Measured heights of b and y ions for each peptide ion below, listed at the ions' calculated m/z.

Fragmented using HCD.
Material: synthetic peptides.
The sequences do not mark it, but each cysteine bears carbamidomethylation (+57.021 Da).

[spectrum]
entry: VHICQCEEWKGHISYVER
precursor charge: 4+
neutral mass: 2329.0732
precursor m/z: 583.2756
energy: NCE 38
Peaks
[175.119, 40] = y1 | [237.135, 73] = b2 | [304.162, 9] = y2 | [319.658, 4] = b5++ | [350.219, 26] = b3
[403.230, 14] = y3 | [452.238, 7] = y7++ | [480.749, 3] = y8++ | [510.249, 11] = b4 | [544.796, 8] = y9++
[566.293, 31] = y4 | [637.836, 7] = y10++ | [638.308, 13] = b5 | [653.325, 100] = y5 | [719.328, 3] = b17+++
[766.409, 30] = y6 | [846.894, 4] = y13++ | [903.468, 13] = y7 | [927.381, 3] = b7 | [960.490, 43] = y8
[1056.424, 3] = b8 | [1088.585, 9] = y9

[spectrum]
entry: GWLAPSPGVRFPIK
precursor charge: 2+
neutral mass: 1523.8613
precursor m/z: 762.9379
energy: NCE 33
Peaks
[147.113, 8] = y1 | [244.108, 76] = b2 | [357.192, 51] = b3 | [357.250, 3] = y3 | [428.229, 8] = b4
[457.285, 22] = y8++ | [500.801, 4] = y9++ | [549.327, 24] = y10++ | [584.846, 12] = y11++ | [612.314, 2] = b6
[641.388, 4] = y12++ | [816.509, 2] = y7 | [913.562, 20] = y8 | [1000.594, 10] = y9 | [1097.647, 100] = y10
[1168.684, 22] = y11 | [1281.768, 6] = y12 | [1378.763, 1] = b13

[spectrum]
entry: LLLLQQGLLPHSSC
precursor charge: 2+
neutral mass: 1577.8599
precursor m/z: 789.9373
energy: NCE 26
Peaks
[179.048, 4] = y1 | [227.175, 47] = b2 | [266.081, 3] = y2 | [340.259, 54] = b3 | [353.113, 3] = y3
[453.344, 12] = b4 | [490.171, 8] = y4 | [499.740, 1] = y9++ | [563.769, 6] = y10++ | [581.402, 9] = b5
[587.224, 100] = y5 | [620.311, 8] = y11++ | [676.853, 13] = y12++ | [700.308, 41] = y6 | [709.461, 9] = b6
[733.395, 3] = y13++ | [766.482, 13] = b7 | [813.392, 8] = y7 | [870.414, 45] = y8 | [879.566, 20] = b8
[992.650, 13] = b9 | [998.472, 27] = y9 | [1126.531, 31] = y10 | [1226.762, 2] = b11 | [1239.615, 25] = y11
[1313.794, 1] = b12 | [1352.699, 13] = y12 | [1400.826, 2] = b13 | [1465.783, 1] = y13

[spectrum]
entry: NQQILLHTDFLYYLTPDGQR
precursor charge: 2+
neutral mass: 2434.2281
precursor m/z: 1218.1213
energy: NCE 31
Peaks
[175.119, 12] = y1 | [243.109, 35] = b2 | [360.199, 100] = y3 | [371.167, 77] = b3 | [484.251, 62] = b4
[572.279, 54] = y5 | [597.336, 32] = b5 | [673.326, 23] = y6 | [710.420, 10] = b6 | [847.478, 16] = b7
[949.474, 21] = y8 | [1112.537, 22] = y9 | [1210.621, 15] = b10 | [1225.621, 19] = y10 | [1372.690, 29] = y11
[1487.717, 23] = y12 | [1588.764, 37] = y13 | [1649.832, 12] = b13 | [1725.823, 45] = y14 | [1838.907, 21] = y15
[1951.991, 10] = y16

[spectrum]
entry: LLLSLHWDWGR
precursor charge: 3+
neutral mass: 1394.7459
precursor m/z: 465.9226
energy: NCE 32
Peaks
[175.119, 11] = y1 | [227.175, 32] = b2 | [232.140, 4] = y2 | [340.259, 1] = b3 | [418.220, 57] = y3
[427.292, 1] = b4 | [428.696, 100] = y6++ | [485.238, 17] = y7++ | [528.754, 42] = y8++ | [533.247, 30] = y4
[585.296, 67] = y9++ | [641.838, 20] = y10++ | [719.326, 87] = y5 | [856.385, 47] = y6 | [969.469, 8] = y7
[1056.501, 11] = y8

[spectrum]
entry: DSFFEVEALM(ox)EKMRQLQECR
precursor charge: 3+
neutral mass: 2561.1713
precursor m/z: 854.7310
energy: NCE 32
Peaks
[175.119, 19] = y1 | [203.066, 43] = b2 | [335.150, 52] = y2 | [350.135, 84] = b3 | [464.192, 3] = y3
[495.251, 7] = y7++ | [497.203, 29] = b4 | [560.771, 11] = y8++ | [592.251, 7] = y4 | [624.819, 22] = y9++
[626.246, 25] = b5 | [689.340, 21] = y10++ | [705.335, 6] = y5 | [725.314, 5] = b6 | [762.858, 17] = y11++
[819.400, 27] = y12++ | [833.393, 11] = y6 | [854.918, 57] = y13++ | [919.440, 100] = y14++ | [925.394, 2] = b8
[968.974, 86] = y15++ | [989.495, 1] = y7 | [1033.495, 85] = y16++ | [1038.478, 1] = b9 | [1107.029, 57] = y17++
[1180.563, 6] = y18++

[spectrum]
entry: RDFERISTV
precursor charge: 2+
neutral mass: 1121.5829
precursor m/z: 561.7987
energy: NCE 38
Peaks
[118.086, 26] = y1 | [219.134, 55] = y2 | [272.135, 69] = b2 | [274.627, 3] = b4++ | [306.166, 7] = y3
[352.677, 100] = b5++ | [409.219, 12] = b6++ | [419.204, 33] = b3 | [452.735, 21] = b7++ | [503.259, 42] = b8++
[548.246, 95] = b4 | [575.351, 40] = y5 | [704.394, 24] = y6 | [817.432, 5] = b6 | [851.462, 95] = y7
[966.489, 69] = y8